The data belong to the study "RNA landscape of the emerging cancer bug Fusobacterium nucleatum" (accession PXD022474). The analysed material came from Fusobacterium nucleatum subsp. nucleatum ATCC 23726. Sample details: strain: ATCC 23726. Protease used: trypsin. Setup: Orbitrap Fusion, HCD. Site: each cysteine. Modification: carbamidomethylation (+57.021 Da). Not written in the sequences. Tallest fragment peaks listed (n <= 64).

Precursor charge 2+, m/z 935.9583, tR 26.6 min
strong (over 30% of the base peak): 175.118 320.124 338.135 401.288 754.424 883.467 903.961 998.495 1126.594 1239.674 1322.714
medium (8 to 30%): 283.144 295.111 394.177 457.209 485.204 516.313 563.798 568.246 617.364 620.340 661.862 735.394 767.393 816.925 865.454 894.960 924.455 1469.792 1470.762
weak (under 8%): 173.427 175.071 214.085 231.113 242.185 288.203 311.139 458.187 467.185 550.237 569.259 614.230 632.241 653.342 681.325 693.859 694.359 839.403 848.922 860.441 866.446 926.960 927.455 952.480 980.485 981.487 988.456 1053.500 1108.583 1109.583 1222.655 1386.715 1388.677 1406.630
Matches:
  SSYFM[+15.9949]LKDEHTDLLR (confidence 0.99)
Modified residues: oxidation on M5 | Matched intensity: 88% | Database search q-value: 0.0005 | Protein match: 2-hydroxyglutaryl-CoA dehydratase D-component (hgdB, D5RC19) | Position in protein: 202-216 | Observed mass: 1869.902 Da | Order not fixed by the main ion series: none
Fragment ions: 175.118 is y1, 288.203 is y2, 401.288 is y3, 516.313 is y4, 617.364 is y5, 754.424 is y6, 883.467 is y7, 998.495 is y8, 1126.594 is y9, 563.798 is y9++, 1239.674 is y10, 620.340 is y10++, 1386.715 is y11, 693.859 is y11++, 767.393 is y12++, 848.922 is y13++, 175.071 is b2, 338.135 is b3, 485.204 is b4, 632.241 is b5, 988.456 is b8, 865.454 is y7-H2O, 866.446 is y7-NH3, 980.485 is y8-H2O, 1108.583 is y9-H2O, 1222.655 is y10-NH3, 1322.714 is y11-CH4SO, 661.862 is y11-CH4SO++, 735.394 is y12-CH4SO++, 816.925 is y13-CH4SO++, 320.124 is b3-H2O, 568.246 is b5-CH4SO, 614.230 is b5-H2O, 681.325 is b6-CH4SO, 924.455 is b8-CH4SO, 1406.630 is b12-CH4SO, 457.209 is a4, 903.961 is precursor-CH4SO++, 926.960 is precursor-H2O++, 242.185 is internal LK, 283.144 is internal YF-CO, 295.111 is internal FM[+15.9949], 311.139 is internal YF, 694.359 is y11++ iso1, 927.455 is precursor-H2O++ iso1, 1109.583 is y9-H2O iso1